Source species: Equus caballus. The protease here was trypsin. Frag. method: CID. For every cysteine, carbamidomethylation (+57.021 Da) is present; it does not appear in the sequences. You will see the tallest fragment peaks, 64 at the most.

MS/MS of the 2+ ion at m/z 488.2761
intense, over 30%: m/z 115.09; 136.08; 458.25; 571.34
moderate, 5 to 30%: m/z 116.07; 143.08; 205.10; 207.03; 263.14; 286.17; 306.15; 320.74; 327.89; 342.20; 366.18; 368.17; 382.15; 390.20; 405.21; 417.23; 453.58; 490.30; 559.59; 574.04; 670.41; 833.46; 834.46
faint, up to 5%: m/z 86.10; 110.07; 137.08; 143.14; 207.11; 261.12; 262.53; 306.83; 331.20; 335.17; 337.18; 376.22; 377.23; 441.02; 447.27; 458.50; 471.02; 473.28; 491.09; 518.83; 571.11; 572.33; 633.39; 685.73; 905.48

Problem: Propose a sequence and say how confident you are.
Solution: AAYVLPWR, high, 90%

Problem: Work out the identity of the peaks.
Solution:
458.25 y3
571.34 y4
286.17 y4^2
670.41 y5
833.46 y6
417.23 y6^2
143.08 b2
306.15 b3
405.21 b4
115.09 a2
263.14 internal YV
473.28 internal YVLP
86.10 immonium L/I
136.08 immonium Y
137.08 immonium Y M+1

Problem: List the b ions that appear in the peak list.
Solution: b2, b3 and b4.

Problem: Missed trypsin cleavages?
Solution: It has none.

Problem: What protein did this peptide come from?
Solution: Coiled-coil domain containing 105 (CCDC105, A0A3Q2HKU9), residues 65 to 72.

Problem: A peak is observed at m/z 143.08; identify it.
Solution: The ion observed at m/z 143.08 is b2. It represents the first 2 residues (AA), charge 1+.